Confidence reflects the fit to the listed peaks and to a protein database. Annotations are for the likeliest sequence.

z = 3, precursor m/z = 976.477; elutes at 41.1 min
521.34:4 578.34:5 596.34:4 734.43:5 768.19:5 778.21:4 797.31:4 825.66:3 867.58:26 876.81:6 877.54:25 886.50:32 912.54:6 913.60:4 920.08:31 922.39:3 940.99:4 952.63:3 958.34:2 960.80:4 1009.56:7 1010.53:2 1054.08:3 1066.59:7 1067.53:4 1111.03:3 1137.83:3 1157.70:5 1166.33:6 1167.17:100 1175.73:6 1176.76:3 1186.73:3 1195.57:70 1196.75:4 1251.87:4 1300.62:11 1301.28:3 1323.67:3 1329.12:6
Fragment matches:
mz,ion
825.66,y9
734.43,y16^2
940.99,y21^2
1251.87,y28^2
1300.62,y29^2 +P
867.58,y29^3
886.50,y30^3 +G
920.08,y31^3 +T
596.34,b7
1175.73,b14
521.34,b6-H2O
578.34,b7-H2O
1176.76,b14 M+1
Potential peptides: {"GLTGPIGPP(ox)GP(ox)AGAP(ox)GDKGEAGP(ox)SGPP(ox)GPTGAR": 0.15, "GLTGPIGP(ox)P(ox)GPAGAP(ox)GDKGEAGP(ox)SGPP(ox)GPTGAR": 0.15}

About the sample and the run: This one is from Mus musculus. Sample details: strain: C57BL/6J; material: soleus muscle; treatment: hindlimb unloading. Protease used: trypsin. These spectra were measured on LTQ Orbitrap Elite. The fragment scans are low resolution (about ±0.5 m/z).